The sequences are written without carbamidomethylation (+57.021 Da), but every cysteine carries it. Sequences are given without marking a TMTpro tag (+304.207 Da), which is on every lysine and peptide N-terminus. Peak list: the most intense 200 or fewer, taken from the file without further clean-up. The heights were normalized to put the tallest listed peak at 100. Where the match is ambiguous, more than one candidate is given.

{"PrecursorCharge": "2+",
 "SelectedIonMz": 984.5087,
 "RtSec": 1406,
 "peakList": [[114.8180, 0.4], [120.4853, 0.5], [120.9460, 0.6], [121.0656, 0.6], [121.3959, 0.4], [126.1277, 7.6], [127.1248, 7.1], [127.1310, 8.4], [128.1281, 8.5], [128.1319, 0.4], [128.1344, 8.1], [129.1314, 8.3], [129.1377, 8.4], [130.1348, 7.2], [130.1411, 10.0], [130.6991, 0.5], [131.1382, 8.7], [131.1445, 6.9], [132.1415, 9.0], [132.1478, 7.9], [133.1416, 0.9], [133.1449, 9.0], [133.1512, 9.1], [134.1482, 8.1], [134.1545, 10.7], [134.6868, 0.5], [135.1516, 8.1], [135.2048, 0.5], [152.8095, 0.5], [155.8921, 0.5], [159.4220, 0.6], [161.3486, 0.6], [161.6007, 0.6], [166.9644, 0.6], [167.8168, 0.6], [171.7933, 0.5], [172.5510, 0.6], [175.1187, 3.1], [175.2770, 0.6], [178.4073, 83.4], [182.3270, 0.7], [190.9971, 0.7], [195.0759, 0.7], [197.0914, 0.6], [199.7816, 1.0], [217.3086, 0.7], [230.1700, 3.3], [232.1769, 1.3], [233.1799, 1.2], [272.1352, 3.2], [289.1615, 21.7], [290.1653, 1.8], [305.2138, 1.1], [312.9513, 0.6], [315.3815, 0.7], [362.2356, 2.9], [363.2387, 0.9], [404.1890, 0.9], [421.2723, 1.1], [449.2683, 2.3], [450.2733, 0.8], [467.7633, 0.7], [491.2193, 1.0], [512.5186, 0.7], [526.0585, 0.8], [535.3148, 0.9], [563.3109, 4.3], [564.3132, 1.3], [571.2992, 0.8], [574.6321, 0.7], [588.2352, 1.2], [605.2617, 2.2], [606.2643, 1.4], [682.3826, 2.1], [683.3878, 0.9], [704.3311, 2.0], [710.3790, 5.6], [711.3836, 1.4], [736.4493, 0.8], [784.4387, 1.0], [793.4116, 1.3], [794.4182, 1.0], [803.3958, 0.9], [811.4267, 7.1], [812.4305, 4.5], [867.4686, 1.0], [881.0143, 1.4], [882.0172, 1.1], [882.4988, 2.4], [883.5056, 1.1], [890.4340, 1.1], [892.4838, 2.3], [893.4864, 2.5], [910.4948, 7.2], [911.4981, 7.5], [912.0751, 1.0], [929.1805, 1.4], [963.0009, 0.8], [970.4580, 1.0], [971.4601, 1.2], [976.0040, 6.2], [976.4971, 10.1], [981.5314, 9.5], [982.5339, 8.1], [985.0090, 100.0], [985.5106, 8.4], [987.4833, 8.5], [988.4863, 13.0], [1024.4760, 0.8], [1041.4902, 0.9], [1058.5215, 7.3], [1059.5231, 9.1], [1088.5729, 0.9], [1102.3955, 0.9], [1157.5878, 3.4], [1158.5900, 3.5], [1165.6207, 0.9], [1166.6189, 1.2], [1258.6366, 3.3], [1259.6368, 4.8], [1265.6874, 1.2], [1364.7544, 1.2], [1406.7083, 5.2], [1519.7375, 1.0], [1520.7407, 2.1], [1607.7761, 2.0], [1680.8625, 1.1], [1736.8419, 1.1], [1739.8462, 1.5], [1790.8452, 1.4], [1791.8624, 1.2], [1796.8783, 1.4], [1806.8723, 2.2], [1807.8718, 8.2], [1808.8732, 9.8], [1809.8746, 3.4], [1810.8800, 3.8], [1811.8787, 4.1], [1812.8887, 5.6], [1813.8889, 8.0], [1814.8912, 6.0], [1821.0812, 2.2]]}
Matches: {"GSNFTVAPSVVNSDNR": 0.99}
PTMs: only the fixed ones | Molecular formula: C77[13C]7H135N23[15N]2O29 | Theoretical neutral mass: 1967.0033 Da | Precursor mass error: -0.2 ppm | Intensity explained: 49% | Backbone bonds with an ion: 15 of 15 | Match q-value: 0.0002 | Precursor neutral mass: 1967.003 Da | Residues the ladder does not order: none
Explained peaks: 175.12 (y1) | 289.16 (y2) | 404.19 (y3) | 491.22 (y4) | 605.26 (y5) | 704.33 (y6) | 803.40 (y7) | 890.43 (y8) | 987.48 (y9) | 1058.52 (y10) | 1157.59 (y11) | 1258.64 (y12) | 1519.74 (y14) | 362.24 (b1) | 449.27 (b2) | 563.31 (b3) | 710.38 (b4) | 811.43 (b5) | 910.49 (b6) | 981.53 (b7) | 1165.62 (b9) | 272.14 (y2-NH3) | 588.24 (y5-NH3) | 970.46 (y9-NH3) | 1041.49 (y10-NH3) | 793.41 (b5-H2O) | 892.48 (b6-H2O) | 421.27 (a2) | 535.31 (a3) | 682.38 (a4) | 882.50 (a6) | 305.21 (cleaved tag) | 126.13 (reporter ion) | 127.12 (reporter ion) | 127.13 (reporter ion) | 128.13 (reporter ion) | 128.13 (reporter ion) | 128.13 (reporter ion) | 129.13 (reporter ion) | 129.14 (reporter ion) | 130.13 (reporter ion) | 130.14 (reporter ion) | 131.14 (reporter ion) | 131.14 (reporter ion) | 132.14 (reporter ion) | 132.15 (reporter ion) | 133.14 (reporter ion) | 133.14 (reporter ion) | 133.15 (reporter ion) | 134.15 (reporter ion) | 134.15 (reporter ion) | 135.15 (reporter ion) | 290.17 (y2 13C) | 363.24 (b1 13C) | 450.27 (b2 13C) | 564.31 (b3 13C) | 606.26 (y5 13C) | 683.39 (a4 13C) | 711.38 (b4 13C) | 794.42 (b5-H2O 13C) | 812.43 (b5 13C) | 883.51 (a6 13C) | 893.49 (b6-H2O 13C) | 911.50 (b6 13C) | 971.46 (y9-NH3 13C) | 982.53 (b7 13C) | 1059.52 (y10 13C) | 1158.59 (y11 13C) | 1166.62 (b9 13C) | 1259.64 (y12 13C)

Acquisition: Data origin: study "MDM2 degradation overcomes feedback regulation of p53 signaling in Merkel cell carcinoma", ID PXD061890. The material is from Homo sapiens. The proteins were cleaved with trypsin. Data were collected with HCD fragmentation on Orbitrap Fusion Lumos.